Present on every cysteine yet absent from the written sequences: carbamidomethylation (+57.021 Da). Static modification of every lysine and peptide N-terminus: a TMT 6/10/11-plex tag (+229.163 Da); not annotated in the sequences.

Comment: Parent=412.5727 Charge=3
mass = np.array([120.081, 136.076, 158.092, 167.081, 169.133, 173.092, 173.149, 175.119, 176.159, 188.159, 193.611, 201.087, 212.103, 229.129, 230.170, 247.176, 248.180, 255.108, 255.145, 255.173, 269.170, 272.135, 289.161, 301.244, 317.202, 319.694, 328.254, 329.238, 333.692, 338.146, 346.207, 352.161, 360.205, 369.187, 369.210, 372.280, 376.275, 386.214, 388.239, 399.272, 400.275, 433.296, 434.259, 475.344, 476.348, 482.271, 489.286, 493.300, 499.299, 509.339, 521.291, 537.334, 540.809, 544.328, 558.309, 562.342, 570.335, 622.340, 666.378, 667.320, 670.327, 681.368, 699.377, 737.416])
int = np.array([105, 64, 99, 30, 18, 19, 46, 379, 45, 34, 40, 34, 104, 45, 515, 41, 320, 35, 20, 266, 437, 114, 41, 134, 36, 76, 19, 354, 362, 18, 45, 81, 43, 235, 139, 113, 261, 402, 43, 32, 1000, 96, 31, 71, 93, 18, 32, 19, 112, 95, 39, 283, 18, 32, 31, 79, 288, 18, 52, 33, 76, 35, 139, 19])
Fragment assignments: 175.119 is y1 +R; 289.161 is y2 +N; 386.214 is y3 +P; 193.611 is y3^2; 499.299 is y4 +L; 570.335 is y5 +A; 699.377 is y6 +E; 329.238 is b1 +V; 400.275 is b2 +A; 537.334 is b3 +H; 269.170 is b3^2; 666.378 is b4 +E; 333.692 is b4^2; 737.416 is b5 +A; 369.210 is b5^2; 158.092 is y1-NH3; 272.135 is y2-NH3; 369.187 is y3-NH3; 482.271 is y4-NH3; 681.368 is y6-H2O; 360.205 is b5-H2O^2; 301.244 is a1; 372.280 is a2; 509.339 is a3; 173.092 is internal EA-CO; 201.087 is internal EA; 212.103 is internal PN; 338.146 is internal AHE; 230.170 is intact tag
Peptide call: VAHEALPNR
Match probability: 0.99
Molecular formula: C51[13C]4H91N16[15N]O15
Calculated monoisotopic mass: 1234.6985 Da
Precursor mass error: -1.8 ppm
Matched intensity: 71%
Observed mass: 1234.696 Da
Cleavage: one end was not made by the enzyme
Order taken from the database: none

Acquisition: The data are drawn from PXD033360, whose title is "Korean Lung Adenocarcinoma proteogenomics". Origin (species): Homo sapiens. Sample conditions: material: lung tissue; clinical group: never-smoker lung adenocarcinoma without EGFR or ALK alteration; extract: tryptic peptides, high-pH reversed-phase fraction, global proteome; fraction: 8. For digestion, trypsin was used. MS/MS on Q Exactive, fragmentation by HCD.